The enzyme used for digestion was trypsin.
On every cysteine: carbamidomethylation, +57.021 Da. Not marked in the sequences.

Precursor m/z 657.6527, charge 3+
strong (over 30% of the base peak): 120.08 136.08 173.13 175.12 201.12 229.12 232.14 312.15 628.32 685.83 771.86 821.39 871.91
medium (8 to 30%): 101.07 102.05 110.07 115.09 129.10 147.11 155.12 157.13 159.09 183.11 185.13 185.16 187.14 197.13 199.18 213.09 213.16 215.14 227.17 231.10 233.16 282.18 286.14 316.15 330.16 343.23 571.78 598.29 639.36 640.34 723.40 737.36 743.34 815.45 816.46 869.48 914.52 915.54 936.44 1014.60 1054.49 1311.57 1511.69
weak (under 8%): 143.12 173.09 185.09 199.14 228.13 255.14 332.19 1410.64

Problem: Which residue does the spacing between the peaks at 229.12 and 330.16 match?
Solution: The gap is 101.04, which matches threonine (T), residue mass 101.05.

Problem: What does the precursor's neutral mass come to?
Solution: 1969.936 Da = 3 × (m/z − 1.00728).

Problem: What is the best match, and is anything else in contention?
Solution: VETVGDDIAWMRPGPDGR
Estimated probability: 99%
Competing matches: -

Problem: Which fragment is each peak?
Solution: [(102.05, "Imm-E"), (157.13, "internal IA-CO"), (159.09, "Imm-W"), (175.12, "y1"), (185.09, "internal PD-CO"), (185.13, "internal IA"), (201.12, "a2"), (213.09, "internal PD"), (229.12, "b2"), (231.10, "internal ET"), (232.14, "y2"), (312.15, "b3-H2O"), (330.16, "b3"), (571.78, "y10^2"), (598.29, "y6"), (628.32, "y11^2"), (685.83, "y12^2"), (737.36, "y7-NH3"), (743.34, "y13^2"), (771.86, "y14^2"), (821.39, "y15^2"), (871.91, "y16^2"), (936.44, "y17^2"), (1054.49, "y9-NH3")]

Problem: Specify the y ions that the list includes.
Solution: y1, y2, y6, y10, y11, y12, y13, y14, y15, y16 and y17.

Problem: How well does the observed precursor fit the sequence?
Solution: The calculated m/z equals 657.6511; accordingly, the error equals +2.4 ppm.

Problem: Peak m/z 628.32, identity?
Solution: The ion y11^2 gives the peak at m/z 628.32; it corresponds to the last 11 residues (IAWMRPGPDGR), charge 2+.